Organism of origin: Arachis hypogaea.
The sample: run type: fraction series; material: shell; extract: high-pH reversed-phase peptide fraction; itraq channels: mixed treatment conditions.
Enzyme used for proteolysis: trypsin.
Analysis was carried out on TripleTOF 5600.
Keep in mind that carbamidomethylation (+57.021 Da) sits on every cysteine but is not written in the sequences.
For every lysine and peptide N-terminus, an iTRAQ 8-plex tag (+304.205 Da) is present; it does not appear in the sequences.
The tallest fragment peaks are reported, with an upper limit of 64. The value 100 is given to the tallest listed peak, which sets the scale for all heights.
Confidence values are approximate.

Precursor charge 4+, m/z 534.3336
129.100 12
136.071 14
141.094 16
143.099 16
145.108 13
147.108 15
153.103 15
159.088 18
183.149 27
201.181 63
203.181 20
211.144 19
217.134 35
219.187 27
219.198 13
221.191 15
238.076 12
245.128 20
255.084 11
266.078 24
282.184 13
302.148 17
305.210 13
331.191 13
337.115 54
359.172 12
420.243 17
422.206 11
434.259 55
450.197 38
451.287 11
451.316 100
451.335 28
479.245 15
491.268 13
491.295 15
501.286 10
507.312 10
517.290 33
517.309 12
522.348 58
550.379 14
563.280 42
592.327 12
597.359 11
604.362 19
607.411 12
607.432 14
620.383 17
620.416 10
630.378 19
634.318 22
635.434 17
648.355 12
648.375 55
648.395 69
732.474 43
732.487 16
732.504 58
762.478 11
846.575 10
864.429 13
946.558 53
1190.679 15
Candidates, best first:
* ETLIAGGPFVLPLAK - near certain
PTMs: only the fixed ones
Molecular formula: C87[13C]14H168N22[15N]2O25
Calculated monoisotopic mass: 2133.3023 Da
Precursor mass error: +1.4 ppm
Bond coverage: 8 of 14
Residues the ladder does not order: T2-L3, I4-G7, P8-F9, V10-L11
Fragment ions:
451.316  y1
522.348  y2
635.434  y3
732.487  y4
434.259  b1
648.395  b3
946.558  b7
1190.679  b9
517.290  b2-H2O
630.378  b3-H2O
507.312  a2
620.383  a3
282.184  internal-PLA
302.148  internal-GPF
359.172  internal-GGPF
305.210  cleaved tag